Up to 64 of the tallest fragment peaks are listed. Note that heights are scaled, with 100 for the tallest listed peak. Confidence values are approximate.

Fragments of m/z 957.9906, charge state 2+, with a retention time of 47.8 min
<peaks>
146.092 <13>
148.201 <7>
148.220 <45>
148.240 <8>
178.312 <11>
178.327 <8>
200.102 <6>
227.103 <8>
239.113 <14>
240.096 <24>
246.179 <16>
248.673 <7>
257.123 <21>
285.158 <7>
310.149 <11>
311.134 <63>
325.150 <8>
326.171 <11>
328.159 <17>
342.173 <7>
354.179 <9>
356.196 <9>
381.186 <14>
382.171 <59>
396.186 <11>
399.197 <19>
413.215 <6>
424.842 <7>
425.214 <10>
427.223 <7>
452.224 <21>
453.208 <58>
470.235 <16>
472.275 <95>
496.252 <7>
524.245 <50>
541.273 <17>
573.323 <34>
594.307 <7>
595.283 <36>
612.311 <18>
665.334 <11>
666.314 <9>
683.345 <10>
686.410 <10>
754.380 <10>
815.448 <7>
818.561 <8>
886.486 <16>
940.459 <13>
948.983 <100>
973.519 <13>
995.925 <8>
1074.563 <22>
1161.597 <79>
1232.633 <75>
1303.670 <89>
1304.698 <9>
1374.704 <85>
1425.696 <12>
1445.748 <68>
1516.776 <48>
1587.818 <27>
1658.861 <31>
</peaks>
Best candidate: QQAAAAAAASTSAELTPEVK (prob. 99%)
Mods: none
Molecular formula: C80H135N23O31
Precursor mass error: -1.5 ppm
Matched intensity: 86%
Stretches of unproven order: P17-E18, V19-K20
Annotated peaks:
<peaks>
146.092 <13> unassigned
148.201 <7> unassigned
148.220 <45> unassigned
148.240 <8> unassigned
178.312 <11> unassigned
178.327 <8> unassigned
200.102 <6> internal-QA
227.103 <8> internal-PE
239.113 <14> b2-H2O
240.096 <24> b2-NH3
246.179 <16> y2
248.673 <7> unassigned
257.123 <21> b2
285.158 <7> unassigned
310.149 <11> b3-H2O
311.134 <63> b3-NH3
325.150 <8> unassigned
326.171 <11> internal-PEV
328.159 <17> b3
342.173 <7> internal-QAAA
354.179 <9> unassigned
356.196 <9> unassigned
381.186 <14> b4-H2O
382.171 <59> b4-NH3
396.186 <11> unassigned
399.197 <19> b4
413.215 <6> unassigned
424.842 <7> unassigned
425.214 <10> unassigned
427.223 <7> unassigned
452.224 <21> b5-H2O
453.208 <58> b5-NH3
470.235 <16> b5
472.275 <95> y4
496.252 <7> unassigned
524.245 <50> b6-NH3
541.273 <17> b6
573.323 <34> y5
594.307 <7> unassigned
595.283 <36> b7-NH3
612.311 <18> b7
665.334 <11> b8-H2O
666.314 <9> b8-NH3
683.345 <10> b8
686.410 <10> y6
754.380 <10> b9
815.448 <7> y7
818.561 <8> unassigned
886.486 <16> y8
940.459 <13> unassigned
948.983 <100> precursor-H2O++
973.519 <13> y9
995.925 <8> unassigned
1074.563 <22> y10
1161.597 <79> y11
1232.633 <75> y12
1303.670 <89> y13
1304.698 <9> unassigned
1374.704 <85> y14
1425.696 <12> b16-H2O
1445.748 <68> y15
1516.776 <48> y16
1587.818 <27> y17
1658.861 <31> y18
</peaks>

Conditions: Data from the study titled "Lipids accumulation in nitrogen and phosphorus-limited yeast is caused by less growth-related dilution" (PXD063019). Organisms in this study: Yarrowia lipolytica and Rhodotorula toruloides. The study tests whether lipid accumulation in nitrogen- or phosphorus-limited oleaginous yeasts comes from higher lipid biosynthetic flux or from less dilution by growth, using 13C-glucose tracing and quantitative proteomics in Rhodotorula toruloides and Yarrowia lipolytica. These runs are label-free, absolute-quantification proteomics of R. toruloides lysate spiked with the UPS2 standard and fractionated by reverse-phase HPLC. Protease: trypsin. Ions fragmented via HCD.